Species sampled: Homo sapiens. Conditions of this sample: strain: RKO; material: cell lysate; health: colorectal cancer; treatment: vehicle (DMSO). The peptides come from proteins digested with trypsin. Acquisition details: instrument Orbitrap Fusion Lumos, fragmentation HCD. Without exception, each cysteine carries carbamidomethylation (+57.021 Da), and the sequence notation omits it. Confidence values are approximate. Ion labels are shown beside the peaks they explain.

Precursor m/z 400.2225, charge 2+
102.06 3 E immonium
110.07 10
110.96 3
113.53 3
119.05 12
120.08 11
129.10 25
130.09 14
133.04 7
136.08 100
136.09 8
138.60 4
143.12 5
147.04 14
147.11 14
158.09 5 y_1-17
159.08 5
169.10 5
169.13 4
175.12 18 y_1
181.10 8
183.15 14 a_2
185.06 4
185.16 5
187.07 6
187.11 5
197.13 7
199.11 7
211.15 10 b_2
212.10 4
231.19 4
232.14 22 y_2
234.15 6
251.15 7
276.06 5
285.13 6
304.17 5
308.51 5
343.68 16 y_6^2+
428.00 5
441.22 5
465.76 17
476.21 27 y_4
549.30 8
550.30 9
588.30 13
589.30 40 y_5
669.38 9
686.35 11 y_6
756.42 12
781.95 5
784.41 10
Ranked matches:
1. LPLEN[+0.9840]GR [very strong]
Modified residues: deamidation on N5
Formula: C34H58N10O12
Explained intensity: 28%
Cleavages seen: 5 of 6
Protein match: Glycerol-3-phosphate phosphatase (PGP, A6NDG6)
Location: 204-210
Protein's organism: Homo sapiens
Observed mass: 798.430 Da